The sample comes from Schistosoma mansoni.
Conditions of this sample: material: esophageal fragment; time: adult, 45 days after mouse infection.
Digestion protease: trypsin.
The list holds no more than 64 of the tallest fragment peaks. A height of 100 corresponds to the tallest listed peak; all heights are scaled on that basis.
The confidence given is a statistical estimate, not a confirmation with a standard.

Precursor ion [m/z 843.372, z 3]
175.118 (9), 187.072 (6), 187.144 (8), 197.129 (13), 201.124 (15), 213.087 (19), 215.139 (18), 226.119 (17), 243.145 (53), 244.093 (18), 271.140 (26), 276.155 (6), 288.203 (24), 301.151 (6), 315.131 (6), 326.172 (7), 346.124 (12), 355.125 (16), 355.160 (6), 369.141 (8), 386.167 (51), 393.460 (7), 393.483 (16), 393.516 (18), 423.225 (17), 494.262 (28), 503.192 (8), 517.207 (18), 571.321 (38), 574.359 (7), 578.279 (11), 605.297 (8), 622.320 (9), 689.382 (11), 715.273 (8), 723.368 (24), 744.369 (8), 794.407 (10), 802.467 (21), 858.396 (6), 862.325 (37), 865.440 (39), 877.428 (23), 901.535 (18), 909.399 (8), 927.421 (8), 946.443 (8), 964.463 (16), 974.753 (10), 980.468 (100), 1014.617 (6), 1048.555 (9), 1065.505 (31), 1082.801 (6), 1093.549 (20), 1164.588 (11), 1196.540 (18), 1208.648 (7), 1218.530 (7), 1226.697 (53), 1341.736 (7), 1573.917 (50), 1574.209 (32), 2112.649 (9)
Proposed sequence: [Carbamidomethyl]-NVDMSEEMQQDAIDAATQAFEK (prob. 75%)
Annotation: 980.468 y9; 243.145 a2; 386.167 b3; 865.440 y8; 862.325 b7; 494.262 y4; 271.140 b2; 723.368 y6; 1093.549 y10; 244.093 internal QD; 517.207 b4; 423.225 y3; 346.124 internal SEE; 1164.588 y11; 794.407 y7; 622.320 y5; 605.297 y5-17; 715.273 b6-18; 369.141 b3-17; 503.192 internal MQQD; 301.151 internal ATQ; 315.131 internal QDA; 276.155 y2; 187.072 internal DA